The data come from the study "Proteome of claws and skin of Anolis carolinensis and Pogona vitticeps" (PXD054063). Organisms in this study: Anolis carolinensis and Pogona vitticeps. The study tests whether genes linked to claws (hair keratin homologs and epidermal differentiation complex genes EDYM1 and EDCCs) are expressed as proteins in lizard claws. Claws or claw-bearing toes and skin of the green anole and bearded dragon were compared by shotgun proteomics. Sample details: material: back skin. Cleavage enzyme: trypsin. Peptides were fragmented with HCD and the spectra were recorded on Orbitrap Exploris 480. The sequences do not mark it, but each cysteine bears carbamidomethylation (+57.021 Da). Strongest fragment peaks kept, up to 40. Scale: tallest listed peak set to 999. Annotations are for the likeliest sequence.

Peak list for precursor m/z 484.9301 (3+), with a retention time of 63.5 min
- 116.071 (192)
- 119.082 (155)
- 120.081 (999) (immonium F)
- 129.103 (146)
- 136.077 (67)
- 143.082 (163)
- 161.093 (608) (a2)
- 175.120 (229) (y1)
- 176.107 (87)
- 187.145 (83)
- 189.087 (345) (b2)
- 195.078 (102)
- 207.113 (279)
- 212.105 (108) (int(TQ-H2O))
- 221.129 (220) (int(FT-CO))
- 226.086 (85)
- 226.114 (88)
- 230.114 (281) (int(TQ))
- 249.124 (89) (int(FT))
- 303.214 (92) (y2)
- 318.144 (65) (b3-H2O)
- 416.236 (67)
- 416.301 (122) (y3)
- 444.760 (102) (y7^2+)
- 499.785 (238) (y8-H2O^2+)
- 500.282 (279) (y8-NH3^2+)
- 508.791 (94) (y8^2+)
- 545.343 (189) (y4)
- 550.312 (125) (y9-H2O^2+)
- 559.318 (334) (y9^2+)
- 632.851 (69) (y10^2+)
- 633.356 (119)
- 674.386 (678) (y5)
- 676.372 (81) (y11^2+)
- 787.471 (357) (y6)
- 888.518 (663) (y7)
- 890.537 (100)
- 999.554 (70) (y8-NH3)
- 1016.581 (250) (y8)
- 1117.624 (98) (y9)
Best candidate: TSFTQTIEELKR (prob. 99%)
Formula: C63H105N17O22 | Share of listed intensity explained: 80% | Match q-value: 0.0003 | Neutral mass: 1451.768 Da | Stretches of unproven order: none